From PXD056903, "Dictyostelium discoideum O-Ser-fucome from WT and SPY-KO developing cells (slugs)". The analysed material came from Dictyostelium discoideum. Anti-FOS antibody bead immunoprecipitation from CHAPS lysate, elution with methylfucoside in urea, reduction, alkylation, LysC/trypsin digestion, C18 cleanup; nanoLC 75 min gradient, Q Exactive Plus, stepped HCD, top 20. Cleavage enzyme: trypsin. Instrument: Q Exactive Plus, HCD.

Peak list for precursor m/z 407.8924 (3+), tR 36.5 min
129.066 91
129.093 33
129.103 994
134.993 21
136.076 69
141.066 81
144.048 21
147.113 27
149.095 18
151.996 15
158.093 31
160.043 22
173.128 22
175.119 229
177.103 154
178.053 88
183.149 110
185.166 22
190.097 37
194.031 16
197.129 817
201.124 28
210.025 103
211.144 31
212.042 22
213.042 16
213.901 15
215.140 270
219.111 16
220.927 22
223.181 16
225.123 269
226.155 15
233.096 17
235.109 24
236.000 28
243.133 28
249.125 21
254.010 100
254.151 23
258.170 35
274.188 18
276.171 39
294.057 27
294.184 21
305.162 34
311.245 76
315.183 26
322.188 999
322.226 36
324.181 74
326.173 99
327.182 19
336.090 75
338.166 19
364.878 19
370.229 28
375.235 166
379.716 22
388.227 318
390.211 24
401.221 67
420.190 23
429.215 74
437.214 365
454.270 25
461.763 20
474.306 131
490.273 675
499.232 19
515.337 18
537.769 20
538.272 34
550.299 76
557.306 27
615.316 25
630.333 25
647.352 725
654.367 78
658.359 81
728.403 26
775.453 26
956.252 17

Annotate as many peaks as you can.
y1-NH3 = 158.093, y1 = 175.119, internal PI-CO = 183.149, internal PI = 211.144, a2 = 215.140, y3++ = 219.111, b2-H2O = 225.123, internal KP = 226.155, b2 = 243.133, internal FK = 276.171, y2-NH3 = 305.162, y2 = 322.188, y5++ = 324.181, internal PID = 326.173, y8+++ = 327.182, y9+++ = 364.878, y6-NH3++ = 379.716, y6++ = 388.227, y3-NH3 = 420.190, b4-H2O = 429.215, y3 = 437.214, internal KPID = 454.270, y7++ = 461.763, y8++ = 490.273, y4 = 550.299, b5-H2O = 557.306, y5 = 647.352, b6-H2O = 654.367, y6 = 775.453

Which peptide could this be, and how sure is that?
{"ELGFKPIDFR": 0.99}